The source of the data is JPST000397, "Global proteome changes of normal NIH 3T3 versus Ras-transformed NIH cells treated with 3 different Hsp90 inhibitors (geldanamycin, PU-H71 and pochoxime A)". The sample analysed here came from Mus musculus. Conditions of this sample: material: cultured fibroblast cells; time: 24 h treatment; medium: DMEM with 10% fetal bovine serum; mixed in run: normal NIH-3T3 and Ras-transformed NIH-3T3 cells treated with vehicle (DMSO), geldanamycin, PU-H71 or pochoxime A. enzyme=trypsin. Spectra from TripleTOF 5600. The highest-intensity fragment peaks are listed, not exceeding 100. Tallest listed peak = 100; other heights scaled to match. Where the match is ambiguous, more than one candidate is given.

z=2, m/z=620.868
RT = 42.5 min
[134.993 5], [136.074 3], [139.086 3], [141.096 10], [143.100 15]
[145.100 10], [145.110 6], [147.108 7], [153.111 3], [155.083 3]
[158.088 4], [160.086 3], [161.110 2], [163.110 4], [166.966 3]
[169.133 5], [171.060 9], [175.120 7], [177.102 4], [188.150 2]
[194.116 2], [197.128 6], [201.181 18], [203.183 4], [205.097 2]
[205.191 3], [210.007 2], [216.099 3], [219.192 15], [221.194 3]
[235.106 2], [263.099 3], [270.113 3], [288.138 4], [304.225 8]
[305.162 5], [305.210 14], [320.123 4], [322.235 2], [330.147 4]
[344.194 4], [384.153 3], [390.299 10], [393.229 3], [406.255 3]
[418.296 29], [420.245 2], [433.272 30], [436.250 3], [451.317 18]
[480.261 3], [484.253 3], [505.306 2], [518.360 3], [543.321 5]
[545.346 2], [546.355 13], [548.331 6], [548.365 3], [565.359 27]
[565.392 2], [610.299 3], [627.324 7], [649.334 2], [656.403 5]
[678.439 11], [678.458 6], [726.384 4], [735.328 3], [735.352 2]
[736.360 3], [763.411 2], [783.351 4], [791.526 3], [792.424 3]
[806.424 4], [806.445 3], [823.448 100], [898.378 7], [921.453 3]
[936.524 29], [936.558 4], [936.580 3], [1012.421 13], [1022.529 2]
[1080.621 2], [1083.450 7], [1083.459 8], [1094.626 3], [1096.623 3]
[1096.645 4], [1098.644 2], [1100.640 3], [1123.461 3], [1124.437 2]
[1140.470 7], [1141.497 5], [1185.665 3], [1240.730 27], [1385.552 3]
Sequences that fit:
1) [iTRAQ8plex]-IPVFSAFR (high)
Chemical formula: C53[13C]7H93N14[15N]O13 | Calculated monoisotopic mass: 1239.7282 Da | Protein match: Endonuclease domain-containing 1 protein (Endod1, Q8C522) | Position in protein: 75-82 | Precursor neutral mass: 1239.721 Da
Annotation: 175.120: y1; 305.162: y2-NH3; 390.299: a1; 393.229: y3; 418.296: b1; 480.261: y4; 610.299: y5-NH3; 627.324: y5; 649.334: internal PVFSAF; 726.384: y6; 806.424: y7-NH3; 823.448: y7